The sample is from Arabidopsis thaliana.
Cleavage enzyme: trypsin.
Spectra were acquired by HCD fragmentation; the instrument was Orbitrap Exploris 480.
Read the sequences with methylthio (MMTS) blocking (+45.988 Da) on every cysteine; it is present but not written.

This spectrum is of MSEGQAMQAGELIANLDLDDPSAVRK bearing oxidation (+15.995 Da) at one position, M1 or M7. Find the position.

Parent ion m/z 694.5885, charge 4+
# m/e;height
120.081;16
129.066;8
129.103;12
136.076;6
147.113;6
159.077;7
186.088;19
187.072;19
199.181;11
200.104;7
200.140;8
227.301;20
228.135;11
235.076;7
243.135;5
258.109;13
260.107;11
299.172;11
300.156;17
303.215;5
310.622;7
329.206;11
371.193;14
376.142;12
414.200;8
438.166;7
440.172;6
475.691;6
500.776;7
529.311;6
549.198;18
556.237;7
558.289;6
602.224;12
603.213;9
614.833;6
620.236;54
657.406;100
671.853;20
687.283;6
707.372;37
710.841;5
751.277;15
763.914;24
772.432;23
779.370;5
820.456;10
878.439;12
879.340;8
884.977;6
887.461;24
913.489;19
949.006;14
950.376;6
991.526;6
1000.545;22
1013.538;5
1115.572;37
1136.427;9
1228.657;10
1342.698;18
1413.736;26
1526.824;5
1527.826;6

The position is M1, as in M(ox)SEGQAMQAGELIANLDLDDPSAVRK. Placement on M1 fits b2 at 235.076, b5 at 549.198 and b6 at 620.236; placement on M7 does not.

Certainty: 99%
Ion assignments: 657.41 -> y6, 620.24 -> b6, 1115.57 -> y10, 707.37 -> y13²⁺, 1413.74 -> y13, 887.46 -> y8, 763.91 -> y14²⁺, 772.43 -> y7, 1000.55 -> y9, 671.85 -> y12²⁺, 913.49 -> y17²⁺, 186.09 -> internal GQ, 187.07 -> internal EG, 549.20 -> b5, 1342.70 -> y12, 300.16 -> internal GEL, 751.28 -> b7, 371.19 -> internal AGEL, 949.01 -> y18²⁺, 258.11 -> internal AGE, 602.22 -> b6-H2O, 129.10 -> y1-H2O, 299.17 -> internal IAN, 260.11 -> internal MQ, 329.21 -> y6²⁺, 228.14 -> internal NL, 820.46 -> y15²⁺, 1228.66 -> y11, 1136.43 -> b11, 603.21 -> b6-NH3, 200.14 -> internal NL-CO, 129.07 -> internal AG, 414.20 -> internal ANLD, 879.34 -> b8, 556.24 -> b6-CH4SO, 500.78 -> y9²⁺, 235.08 -> b2, 159.08 -> internal SA, 200.10 -> internal QA, 950.38 -> b9, 614.83 -> y11²⁺, 558.29 -> y10²⁺, 147.11 -> y1, 1527.83 -> y14+i, 884.98 -> y16²⁺, 687.28 -> b7-CH4SO, 243.14 -> internal EL, 1526.82 -> y14, 303.22 -> y2